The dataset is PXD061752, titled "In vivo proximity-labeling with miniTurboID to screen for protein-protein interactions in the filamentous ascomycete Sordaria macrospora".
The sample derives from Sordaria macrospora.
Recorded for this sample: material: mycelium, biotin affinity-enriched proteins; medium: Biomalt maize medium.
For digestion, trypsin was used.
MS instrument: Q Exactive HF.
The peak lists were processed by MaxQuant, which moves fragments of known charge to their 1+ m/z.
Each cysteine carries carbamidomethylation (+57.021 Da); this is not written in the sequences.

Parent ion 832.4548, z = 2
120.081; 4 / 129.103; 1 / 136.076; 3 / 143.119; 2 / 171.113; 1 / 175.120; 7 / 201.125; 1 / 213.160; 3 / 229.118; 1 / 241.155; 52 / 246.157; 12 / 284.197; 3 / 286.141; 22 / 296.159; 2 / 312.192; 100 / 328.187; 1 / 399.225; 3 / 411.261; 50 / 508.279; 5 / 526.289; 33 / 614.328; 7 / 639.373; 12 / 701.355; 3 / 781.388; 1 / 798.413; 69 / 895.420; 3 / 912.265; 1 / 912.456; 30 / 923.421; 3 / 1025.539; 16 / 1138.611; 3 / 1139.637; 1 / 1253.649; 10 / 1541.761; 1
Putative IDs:
* (fo)-VLAVDLLNPSPAAEAR, 0.90
Error: +0.6 ppm
Matched intensity: 95%
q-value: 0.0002
Protein: 40S ribosomal protein S27 (SMACR_01302, A0A8S8ZXK5)
Position in protein: 2-17
Neutral mass: 1662.895 Da
Stretches of unproven order: V1-L2, P11-E14
Explained peaks:
- b3, 312.192
- y8, 798.413
- b2, 241.155
- b4, 411.261
- b5, 526.289
- y9, 912.456
- AVD internal, 286.141
- y10, 1025.539
- b6, 639.373
- y2, 246.157
- y12, 1253.649
- y6, 614.328
- y1, 175.120
- b5-18, 508.279
- LAVD internal, 399.225
- a2, 213.160
- y7, 701.355
- a3, 284.197
- AV-28 internal, 143.119
- AV internal, 171.113
- DL-28 internal, 201.125
- VDL internal, 328.187
- y8-17, 781.388
- DL internal, 229.118